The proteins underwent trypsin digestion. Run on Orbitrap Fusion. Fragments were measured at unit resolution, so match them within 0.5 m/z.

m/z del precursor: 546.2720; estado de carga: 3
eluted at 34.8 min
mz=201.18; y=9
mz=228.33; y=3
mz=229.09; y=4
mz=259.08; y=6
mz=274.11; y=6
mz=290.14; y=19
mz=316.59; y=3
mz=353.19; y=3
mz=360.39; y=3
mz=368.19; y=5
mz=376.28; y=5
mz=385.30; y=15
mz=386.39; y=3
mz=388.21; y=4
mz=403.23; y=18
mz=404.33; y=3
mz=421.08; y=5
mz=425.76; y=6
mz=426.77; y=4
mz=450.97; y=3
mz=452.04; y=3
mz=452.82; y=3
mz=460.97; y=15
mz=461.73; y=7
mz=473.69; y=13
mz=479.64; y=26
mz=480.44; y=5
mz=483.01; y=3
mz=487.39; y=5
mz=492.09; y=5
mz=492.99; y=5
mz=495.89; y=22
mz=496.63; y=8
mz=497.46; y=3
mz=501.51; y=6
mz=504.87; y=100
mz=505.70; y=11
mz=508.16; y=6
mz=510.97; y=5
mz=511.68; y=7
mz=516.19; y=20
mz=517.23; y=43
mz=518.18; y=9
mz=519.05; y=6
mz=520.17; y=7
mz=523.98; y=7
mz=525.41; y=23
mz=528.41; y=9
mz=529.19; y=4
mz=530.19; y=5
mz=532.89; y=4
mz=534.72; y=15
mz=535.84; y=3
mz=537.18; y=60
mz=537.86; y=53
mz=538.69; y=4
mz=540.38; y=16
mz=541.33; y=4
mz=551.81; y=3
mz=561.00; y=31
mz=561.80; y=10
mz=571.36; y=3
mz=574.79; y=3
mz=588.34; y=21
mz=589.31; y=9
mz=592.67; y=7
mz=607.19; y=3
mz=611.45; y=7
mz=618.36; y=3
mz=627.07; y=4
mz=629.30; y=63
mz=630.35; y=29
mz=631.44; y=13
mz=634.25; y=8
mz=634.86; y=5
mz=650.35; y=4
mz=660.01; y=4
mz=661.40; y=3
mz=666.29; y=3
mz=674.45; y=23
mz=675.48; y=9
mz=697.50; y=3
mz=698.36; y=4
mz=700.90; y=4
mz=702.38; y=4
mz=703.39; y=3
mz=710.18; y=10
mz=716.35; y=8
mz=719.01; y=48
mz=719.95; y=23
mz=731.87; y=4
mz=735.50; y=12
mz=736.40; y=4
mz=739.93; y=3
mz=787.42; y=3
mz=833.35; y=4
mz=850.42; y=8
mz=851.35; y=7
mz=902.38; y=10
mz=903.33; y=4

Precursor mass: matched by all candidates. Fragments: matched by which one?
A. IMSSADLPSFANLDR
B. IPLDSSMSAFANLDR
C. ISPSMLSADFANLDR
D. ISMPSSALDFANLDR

C
A count of matched b and y ions gives 9 for A, 8 for B, 21 for C and 17 for D.

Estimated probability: 0.99
Identified fragments:
y9++	504.87
b6	629.30
y13++	719.01
y4	517.23
b11++	561.00
b6 13C	630.35
b10++	525.41
b13++	674.45
y9-H2O++	495.89
y5	588.34
b5	516.19
y2	290.14
y3	403.23
p-H2O+++	540.38
y6	735.50
b9	902.38
y5 13C	589.31
b2	201.18
y4 13C	518.18
y7	850.42
b7	716.35
b9 13C	903.33
y6 13C	736.40
y3 13C	404.33
b8	787.42